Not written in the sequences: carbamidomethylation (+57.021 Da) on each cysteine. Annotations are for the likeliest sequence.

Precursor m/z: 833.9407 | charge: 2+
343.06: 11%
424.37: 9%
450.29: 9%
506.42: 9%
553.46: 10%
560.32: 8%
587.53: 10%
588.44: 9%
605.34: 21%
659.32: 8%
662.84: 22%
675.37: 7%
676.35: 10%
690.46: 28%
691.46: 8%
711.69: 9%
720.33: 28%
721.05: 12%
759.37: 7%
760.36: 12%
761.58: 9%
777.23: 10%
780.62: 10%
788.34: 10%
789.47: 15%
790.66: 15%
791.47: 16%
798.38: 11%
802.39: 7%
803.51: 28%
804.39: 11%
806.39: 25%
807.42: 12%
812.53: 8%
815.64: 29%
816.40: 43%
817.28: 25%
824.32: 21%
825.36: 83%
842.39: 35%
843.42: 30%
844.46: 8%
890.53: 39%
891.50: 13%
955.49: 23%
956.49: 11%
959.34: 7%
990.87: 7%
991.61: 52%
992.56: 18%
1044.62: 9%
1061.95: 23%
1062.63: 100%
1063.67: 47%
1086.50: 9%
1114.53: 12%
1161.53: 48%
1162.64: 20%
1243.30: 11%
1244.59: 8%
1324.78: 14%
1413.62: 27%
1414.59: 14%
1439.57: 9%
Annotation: y4 (424.37); y5 (553.46); y6 (690.46); y7 (803.51); y8 (890.53); y9 (991.61); y10 (1062.63); y11 (1161.53); y12 (1324.78); y12^2+ (662.84); y13^2+ (720.33); b3 (343.06); b5 (605.34); b6 (676.35); b10 (1114.53); b13 (1413.62); y10-H2O (1044.62); b6-NH3 (659.32); b7-H2O (759.37); b7-NH3 (760.36); y14^2+ or b7 (777.23); parent-H2O^2+ (825.36); y6 M+1 (691.46); y7 M+1 (804.39); y8 M+1 (891.50); y9 M+1 (992.56); y10 M+1 (1063.67); y11 M+1 (1162.64); b13 M+1 (1414.59)
Proposed sequence: NLDYVATSIHEAVTK[Label:13C(6)] 99%
Modifications: a heavy SILAC label on K15; Chemical formula: C67[13C]6H117N19O25; Matched intensity: 58%; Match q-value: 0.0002; Organism: Mus musculus; Observed mass: 1665.867 Da; Stretches of unproven order: N1-L2, A12-V13, T14-K15

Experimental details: This sample is of Mus musculus origin. Recorded for this sample: strain: TtT/GF; material: cultured cells; silac mix: vehicle (light) and SB431542 TGFβ receptor I inhibitor (heavy); fraction: fraction 8. Proteins were digested with trypsin. Mass spectrometer: LTQ Orbitrap. Low-resolution MS/MS; allow 0.5 m/z on fragment masses.